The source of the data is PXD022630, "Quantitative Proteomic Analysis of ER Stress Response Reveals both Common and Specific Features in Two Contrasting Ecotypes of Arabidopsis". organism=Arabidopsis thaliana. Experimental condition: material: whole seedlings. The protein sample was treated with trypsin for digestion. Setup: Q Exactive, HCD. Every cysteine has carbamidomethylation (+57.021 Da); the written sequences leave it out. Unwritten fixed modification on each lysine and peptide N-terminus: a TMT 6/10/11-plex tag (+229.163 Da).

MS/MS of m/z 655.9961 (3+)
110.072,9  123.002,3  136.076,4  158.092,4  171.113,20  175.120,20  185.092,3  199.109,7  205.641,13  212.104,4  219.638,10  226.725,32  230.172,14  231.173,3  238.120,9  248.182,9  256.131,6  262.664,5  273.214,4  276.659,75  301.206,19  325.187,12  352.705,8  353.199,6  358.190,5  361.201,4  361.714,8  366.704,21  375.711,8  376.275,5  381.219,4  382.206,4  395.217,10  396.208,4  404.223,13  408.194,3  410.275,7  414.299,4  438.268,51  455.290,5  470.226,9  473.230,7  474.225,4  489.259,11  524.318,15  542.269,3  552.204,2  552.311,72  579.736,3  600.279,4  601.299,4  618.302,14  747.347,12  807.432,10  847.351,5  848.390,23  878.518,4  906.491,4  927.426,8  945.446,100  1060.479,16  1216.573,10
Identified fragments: y1 +R = 175.120 | y2 +W = 361.201 | y3 +Q = 489.259 | y4 +E = 618.302 | y5 +E = 747.347 | y6 +T = 848.390 | y7 +P = 945.446 | y7 2+ = 473.230 | y8 +D = 1060.479 | y10 +GV = 1216.573 | b1 +A = 301.206 | b2 +H = 438.268 | b2 2+ = 219.638 | b3 +N = 552.311 | b3 2+ = 276.659 | b4 2+ +P = 325.187 | b5 2+ +T = 375.711 | b6 +G = 807.432 | b6 2+ = 404.223 | b7 +V = 906.491 | y1-NH3 = 158.092 | y7-H2O = 927.426 | b5-H2O 2+ = 366.704 | b6-H2O 2+ = 395.217 | a1 = 273.214 | a2 = 410.275 | a3 = 524.318 | a7 = 878.518 | int PT-CO = 171.113 | int PT = 199.109 | int NP = 212.104 | int PTG-H2O = 238.120 | int PTG = 256.131 | int PTGVD = 470.226 | H immonium = 110.072 | intact tag = 230.172 | intact tag M+1 = 231.173
Top hit: AHNPTGVDPTEEQWR
Chance of being right: 0.90
Also possible: none close
Chemical formula: C82[13C]4H129N24[15N]O28; Precursor mass error: +6.2 ppm; Intensity explained: 81%; Precursor neutral mass: 1964.966 Da; Specificity: one end was not made by the enzyme; Order not fixed by the main ion series: none